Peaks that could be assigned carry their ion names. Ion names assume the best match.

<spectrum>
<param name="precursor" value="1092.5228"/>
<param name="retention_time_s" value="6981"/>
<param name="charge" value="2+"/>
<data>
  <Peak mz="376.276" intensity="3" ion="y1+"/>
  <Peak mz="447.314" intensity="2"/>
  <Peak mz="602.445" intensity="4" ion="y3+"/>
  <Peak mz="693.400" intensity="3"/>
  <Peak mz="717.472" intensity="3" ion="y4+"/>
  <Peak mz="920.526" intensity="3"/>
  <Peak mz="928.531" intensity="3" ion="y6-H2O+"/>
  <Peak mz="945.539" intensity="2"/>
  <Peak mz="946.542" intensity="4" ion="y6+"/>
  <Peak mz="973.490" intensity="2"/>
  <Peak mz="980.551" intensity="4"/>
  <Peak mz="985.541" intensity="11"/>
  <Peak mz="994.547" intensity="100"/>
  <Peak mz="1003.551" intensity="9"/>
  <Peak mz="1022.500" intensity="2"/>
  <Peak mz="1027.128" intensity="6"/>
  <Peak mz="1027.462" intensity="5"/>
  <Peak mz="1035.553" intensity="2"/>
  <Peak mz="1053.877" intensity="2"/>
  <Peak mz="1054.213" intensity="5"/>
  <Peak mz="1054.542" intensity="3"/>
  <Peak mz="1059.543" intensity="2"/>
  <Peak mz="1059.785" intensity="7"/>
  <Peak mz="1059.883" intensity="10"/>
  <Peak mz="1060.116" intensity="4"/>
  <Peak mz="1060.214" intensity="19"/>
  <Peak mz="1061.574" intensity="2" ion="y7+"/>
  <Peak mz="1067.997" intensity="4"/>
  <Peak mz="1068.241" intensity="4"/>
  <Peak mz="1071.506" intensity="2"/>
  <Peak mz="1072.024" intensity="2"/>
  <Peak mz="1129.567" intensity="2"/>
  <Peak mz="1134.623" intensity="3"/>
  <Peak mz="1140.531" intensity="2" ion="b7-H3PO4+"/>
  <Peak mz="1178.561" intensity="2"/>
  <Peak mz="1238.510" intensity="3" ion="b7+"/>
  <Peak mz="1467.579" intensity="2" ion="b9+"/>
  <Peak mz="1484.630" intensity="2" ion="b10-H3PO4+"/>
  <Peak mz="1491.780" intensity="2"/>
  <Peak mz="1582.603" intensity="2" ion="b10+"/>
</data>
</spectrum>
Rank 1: (+229.16)-IFERS(+79.97)T(+79.97)DNDDLLK(+229.16), probability 90%
Modified residues: a TMT 6/10/11-plex tag on the N-terminus, phosphorylation on S5, phosphorylation on T6 and a TMT 6/10/11-plex tag on K13 | Calculated mass: 2183.0318 Da | Precursor error: -0.4 ppm | Taxon: Plasmodium falciparum | Measured neutral mass: 2183.031 Da | Stretches of unproven order: I1-T6, N8-D9

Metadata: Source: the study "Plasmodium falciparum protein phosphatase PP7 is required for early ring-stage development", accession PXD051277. The analysed material came from Plasmodium falciparum 3D7. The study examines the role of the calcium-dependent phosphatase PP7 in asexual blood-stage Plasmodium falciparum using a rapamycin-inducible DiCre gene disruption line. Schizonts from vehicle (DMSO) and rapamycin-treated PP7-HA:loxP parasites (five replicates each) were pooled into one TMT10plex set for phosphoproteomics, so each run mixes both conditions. Recorded for this sample: strain: 3D7 DiCre PP7-HA:loxP; material: schizonts (saponin-lysed parasite pellet); medium: RPMI 1640 with Albumax II in human erythrocytes; extract: SMOAC phosphopeptide enrichment, basic reversed-phase fractionation; tmt channels: vehicle (DMSO) vs rapamycin-induced PP7 disruption, 5 each; fraction: fraction 4. The protease here was trypsin. Tandem mass spectra were obtained on Orbitrap Eclipse by means of CID fragmentation.